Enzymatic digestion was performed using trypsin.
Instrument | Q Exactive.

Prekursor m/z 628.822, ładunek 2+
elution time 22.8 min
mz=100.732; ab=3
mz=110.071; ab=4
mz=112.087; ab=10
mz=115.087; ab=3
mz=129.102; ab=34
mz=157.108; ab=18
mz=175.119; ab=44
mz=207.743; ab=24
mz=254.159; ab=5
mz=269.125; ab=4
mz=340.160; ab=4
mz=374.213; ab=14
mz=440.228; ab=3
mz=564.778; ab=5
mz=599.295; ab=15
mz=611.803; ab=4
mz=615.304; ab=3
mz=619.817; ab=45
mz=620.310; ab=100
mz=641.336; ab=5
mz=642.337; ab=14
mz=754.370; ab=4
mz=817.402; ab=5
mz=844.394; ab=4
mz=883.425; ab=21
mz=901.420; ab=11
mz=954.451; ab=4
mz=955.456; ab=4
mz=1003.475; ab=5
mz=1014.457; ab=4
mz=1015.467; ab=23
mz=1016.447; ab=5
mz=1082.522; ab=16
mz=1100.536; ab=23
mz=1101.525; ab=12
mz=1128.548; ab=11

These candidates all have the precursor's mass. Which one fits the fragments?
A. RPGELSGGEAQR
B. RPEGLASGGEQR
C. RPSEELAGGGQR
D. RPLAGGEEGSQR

Selected: A, RPGELSGGEAQR. b and y ions matched: 11 for A, 8 for B, 6 for C and 6 for D.

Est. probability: 99%
Peak identities: 112.09 -> Imm-R-NH3; 157.11 -> y1-H2O; 175.12 -> y1; 254.16 -> b2; 374.21 -> y3; 440.23 -> b4; 599.30 -> y6-H2O; 619.82 -> p-H2O++; 620.31 -> p-NH3++; 754.37 -> b8; 817.40 -> y8; 883.43 -> b9; 954.45 -> b10; 955.46 -> b10 13C; 1003.48 -> y10; 1082.52 -> b11; 1100.54 -> y11